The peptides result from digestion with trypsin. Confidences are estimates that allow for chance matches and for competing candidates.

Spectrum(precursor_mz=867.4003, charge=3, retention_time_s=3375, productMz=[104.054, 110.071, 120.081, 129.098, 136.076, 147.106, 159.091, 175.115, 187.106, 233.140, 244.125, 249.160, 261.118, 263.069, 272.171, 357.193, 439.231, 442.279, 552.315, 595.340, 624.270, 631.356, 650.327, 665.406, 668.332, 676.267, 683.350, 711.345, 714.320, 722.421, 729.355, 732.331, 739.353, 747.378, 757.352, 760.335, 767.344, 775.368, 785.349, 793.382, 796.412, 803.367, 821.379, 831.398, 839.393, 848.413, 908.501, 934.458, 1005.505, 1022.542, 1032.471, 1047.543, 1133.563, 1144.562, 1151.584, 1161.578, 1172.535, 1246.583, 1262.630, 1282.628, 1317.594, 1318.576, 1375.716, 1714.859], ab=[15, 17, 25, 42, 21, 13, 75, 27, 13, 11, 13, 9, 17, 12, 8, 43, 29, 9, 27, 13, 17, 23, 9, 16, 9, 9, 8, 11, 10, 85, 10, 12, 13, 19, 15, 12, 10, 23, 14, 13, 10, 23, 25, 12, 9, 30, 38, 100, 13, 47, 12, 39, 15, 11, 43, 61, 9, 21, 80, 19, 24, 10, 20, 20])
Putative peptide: M[Oxidation]DSVAVHEFSAGAMENWGLITYR
Confidence: fairly confident
Modified residues: oxidation on M1; Theoretical neutral mass: 2599.1835 Da; Mass error: -1.7 ppm; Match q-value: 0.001; Precursor neutral mass: 2599.179 Da
Peak identities:
439.231 → y3
552.315 → y4
665.406 → y5
722.421 → y6
908.501 → y7
1022.542 → y8
1151.584 → y9
1282.628 → y10
263.069 → b2
624.270 → b12^2+
1318.576 → b13
668.332 → y11-H2O^2+
821.379 → b8-CH4SO
357.193 → internal WGL
104.054 → imm M
110.071 → imm H
120.081 → imm F
136.076 → imm Y
159.091 → imm W